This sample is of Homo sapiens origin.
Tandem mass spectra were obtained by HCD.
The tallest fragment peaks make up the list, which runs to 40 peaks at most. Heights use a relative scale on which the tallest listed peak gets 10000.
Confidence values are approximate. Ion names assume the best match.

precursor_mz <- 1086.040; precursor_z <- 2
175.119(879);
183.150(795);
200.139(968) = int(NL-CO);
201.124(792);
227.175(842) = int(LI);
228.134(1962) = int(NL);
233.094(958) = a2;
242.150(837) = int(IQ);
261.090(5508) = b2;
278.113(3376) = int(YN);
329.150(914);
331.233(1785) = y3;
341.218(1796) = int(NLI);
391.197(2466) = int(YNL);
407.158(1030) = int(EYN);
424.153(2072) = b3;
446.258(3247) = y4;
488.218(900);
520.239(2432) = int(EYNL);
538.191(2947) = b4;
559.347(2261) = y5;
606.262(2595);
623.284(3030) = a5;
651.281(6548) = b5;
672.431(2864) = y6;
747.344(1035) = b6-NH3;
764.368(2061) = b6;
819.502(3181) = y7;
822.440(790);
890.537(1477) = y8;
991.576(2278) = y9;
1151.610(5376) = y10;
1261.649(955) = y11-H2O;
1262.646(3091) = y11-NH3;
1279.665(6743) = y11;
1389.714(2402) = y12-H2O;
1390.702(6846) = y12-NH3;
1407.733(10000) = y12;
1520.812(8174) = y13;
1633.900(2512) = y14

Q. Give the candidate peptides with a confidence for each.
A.
* MEYNLIQQC[+57.0215]TAFLLDALK (highly likely, 90%)

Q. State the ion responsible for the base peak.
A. Ion y12 is the peak at m/z 1407.733: the last 12 residues (QQCTAFLLDALK), charge 1+.

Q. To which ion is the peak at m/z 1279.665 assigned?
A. For m/z 1279.665, the assignment is y11: the last 11 residues (QCTAFLLDALK), charge 1+.

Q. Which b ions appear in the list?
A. b2, b3, b4, b5 and b6.